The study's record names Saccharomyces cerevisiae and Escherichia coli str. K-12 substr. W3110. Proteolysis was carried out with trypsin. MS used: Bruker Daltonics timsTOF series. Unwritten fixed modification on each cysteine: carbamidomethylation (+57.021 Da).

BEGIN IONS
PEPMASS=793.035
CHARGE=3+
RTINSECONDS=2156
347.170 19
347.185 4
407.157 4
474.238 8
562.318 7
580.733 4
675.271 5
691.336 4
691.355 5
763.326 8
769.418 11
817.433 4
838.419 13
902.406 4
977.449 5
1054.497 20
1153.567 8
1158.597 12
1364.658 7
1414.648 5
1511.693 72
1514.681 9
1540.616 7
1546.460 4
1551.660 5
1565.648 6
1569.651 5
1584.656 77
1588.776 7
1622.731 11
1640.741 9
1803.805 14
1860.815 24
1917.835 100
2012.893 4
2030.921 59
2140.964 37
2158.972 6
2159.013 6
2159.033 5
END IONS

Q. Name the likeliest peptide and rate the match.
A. {"AFQIGGYEPCTVTDFEVCKR": "99%"}

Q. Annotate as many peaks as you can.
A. 347.170: b3, 407.157: internal-GGYE, 562.318: y4, 691.355: y5, 838.419: y6, 902.406: y14^2, 1054.497: y8, 1153.567: y9, 1414.648: y11, 1511.693: y12, 1622.731: y13-H2O, 1640.741: y13, 1803.805: y14, 1860.815: y15, 1917.835: y16, 2012.893: y17-H2O, 2030.921: y17, 2140.964: y18-H2O, 2158.972: y18

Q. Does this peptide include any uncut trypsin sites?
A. 1: after K19.

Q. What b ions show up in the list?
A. b3.

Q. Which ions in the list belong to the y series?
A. y4, y5, y6, y8, y9, y11, y12, y13, y14, y15, y16, y17 and y18.